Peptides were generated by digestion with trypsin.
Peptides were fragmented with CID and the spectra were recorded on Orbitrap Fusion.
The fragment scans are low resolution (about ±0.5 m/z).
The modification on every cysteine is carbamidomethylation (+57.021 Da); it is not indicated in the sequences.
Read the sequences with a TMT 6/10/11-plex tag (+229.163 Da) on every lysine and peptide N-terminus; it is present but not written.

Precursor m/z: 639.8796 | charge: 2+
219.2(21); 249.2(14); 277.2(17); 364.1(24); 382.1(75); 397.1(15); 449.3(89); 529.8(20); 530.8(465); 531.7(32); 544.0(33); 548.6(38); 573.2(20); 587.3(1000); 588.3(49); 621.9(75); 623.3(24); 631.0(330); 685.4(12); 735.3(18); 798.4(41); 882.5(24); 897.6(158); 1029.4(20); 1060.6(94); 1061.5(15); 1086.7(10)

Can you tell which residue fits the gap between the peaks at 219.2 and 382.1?
Gap of 162.9 observed, consistent with residue mass 163.1 for tyrosine (Y).

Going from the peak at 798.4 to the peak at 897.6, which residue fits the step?
Taking the difference yields 99.2, in agreement with valine (V), residue mass 99.1.

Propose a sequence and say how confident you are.
* DILNLVYLS (0.99)

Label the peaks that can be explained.
y2+: 219.2
y3+: 382.1
b4+: 685.4
b5+: 798.4
b6+: 897.6
b7+: 1060.6
y3-H2O+: 364.1
precursor-H2O++: 631.0
b7+ 13C: 1061.5